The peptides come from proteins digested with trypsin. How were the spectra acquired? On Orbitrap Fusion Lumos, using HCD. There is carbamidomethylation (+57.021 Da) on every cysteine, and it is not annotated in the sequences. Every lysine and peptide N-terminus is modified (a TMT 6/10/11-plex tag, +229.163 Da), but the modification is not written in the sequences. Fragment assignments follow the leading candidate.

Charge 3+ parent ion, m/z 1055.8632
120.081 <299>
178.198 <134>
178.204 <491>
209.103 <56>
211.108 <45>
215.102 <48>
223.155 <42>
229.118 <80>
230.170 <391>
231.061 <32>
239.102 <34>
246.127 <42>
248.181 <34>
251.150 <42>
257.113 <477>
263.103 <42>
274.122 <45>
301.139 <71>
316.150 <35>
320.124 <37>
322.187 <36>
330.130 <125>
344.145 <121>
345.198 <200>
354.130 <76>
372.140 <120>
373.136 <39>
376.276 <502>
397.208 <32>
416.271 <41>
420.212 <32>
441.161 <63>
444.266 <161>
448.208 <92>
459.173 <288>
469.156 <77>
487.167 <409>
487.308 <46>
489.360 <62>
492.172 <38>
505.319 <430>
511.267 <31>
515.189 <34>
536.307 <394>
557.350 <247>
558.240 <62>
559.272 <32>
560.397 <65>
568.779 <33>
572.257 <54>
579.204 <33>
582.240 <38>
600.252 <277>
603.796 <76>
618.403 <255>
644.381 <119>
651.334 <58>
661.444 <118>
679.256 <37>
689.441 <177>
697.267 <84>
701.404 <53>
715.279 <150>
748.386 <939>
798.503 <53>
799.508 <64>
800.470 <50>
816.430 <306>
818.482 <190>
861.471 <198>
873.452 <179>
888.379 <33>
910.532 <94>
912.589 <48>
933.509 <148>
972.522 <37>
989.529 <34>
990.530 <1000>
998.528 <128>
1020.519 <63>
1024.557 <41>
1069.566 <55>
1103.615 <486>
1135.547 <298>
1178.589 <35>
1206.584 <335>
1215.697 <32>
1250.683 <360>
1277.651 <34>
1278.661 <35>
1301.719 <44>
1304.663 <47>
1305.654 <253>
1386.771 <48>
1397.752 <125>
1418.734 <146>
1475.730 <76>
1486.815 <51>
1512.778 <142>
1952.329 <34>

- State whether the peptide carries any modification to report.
  No, none to report.

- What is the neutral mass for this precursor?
  3164.568 Da = 3 × (m/z − 1.00728).

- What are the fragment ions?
  376.28: y_1+
536.31: y_2+
651.33: y_3+
748.39: y_4+
861.47: y_5+
998.53: y_6+
1069.57: y_7+
345.20: b_1+
444.27: b_2+
557.35: b_3+
644.38: b_4+
701.40: b_5+
816.43: b_6+
873.45: b_7+
1020.52: b_8+
1135.55: b_9+
1206.58: b_10+
1305.65: b_11+
1418.73: b_12+
416.27: a_2+
1178.59: a_10+
1277.65: a_11+
320.12: int DGF
322.19: int AHL
120.08: imm(F)
230.17: tag ion
1278.66: a_11+ isotope

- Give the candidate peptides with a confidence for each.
  DVLSGDGFDAVICLGNSFAHLPDCK, 0.99

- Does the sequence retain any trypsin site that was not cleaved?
  There are none.